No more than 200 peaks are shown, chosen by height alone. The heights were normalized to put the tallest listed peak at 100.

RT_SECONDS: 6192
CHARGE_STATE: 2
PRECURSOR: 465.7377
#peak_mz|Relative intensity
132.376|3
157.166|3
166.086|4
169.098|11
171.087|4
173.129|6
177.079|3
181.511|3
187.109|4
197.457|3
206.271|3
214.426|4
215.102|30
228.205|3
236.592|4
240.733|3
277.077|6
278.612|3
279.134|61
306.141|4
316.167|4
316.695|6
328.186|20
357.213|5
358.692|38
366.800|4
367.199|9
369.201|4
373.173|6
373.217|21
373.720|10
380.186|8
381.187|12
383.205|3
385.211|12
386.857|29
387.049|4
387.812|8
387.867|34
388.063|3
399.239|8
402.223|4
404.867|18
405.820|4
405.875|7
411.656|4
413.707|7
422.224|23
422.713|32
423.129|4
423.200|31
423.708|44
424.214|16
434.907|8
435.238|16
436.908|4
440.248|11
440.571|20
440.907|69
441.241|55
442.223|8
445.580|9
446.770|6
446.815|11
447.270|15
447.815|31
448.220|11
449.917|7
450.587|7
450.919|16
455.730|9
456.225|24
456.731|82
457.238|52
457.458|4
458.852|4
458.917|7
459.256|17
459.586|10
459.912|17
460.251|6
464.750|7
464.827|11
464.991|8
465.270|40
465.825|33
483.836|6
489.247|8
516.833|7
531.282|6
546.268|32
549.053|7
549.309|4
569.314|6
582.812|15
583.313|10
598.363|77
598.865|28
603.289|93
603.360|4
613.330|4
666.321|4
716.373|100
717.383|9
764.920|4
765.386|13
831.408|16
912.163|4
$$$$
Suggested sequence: VDLGGSHVF
P(correct): 99%
Mods: none; Elemental formula: C42H63N11O13; Monoisotopic mass: 929.4607 Da; Precursor mass error: +0.2 ppm; Measured neutral mass: 929.461 Da; Residues the ladder does not order: S6-H7
Peak assignments: 716.373 (y7), 603.289 (y6), 456.731 (parent-18(2+)), 358.692 (y7(2+)), 546.268 (y5), 215.102 (b2), 328.186 (b3), 831.408 (y8), 765.386 (b8), 385.211 (b4), 381.187 (internal GSHV), 367.199 (b4-18), 489.247 (y4), 442.223 (b5), 357.213 (a4), 666.321 (b7), 187.109 (a2), 166.086 (y1), 383.205 (b8(2+))

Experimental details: This one is from Homo sapiens. Sample details: material: peripheral blood mononuclear cells; clinical group: acute myeloid leukemia; extract: HLA-bound peptides (immunoprecipitation). No protease was added before measurement. Fragmentation method: CID.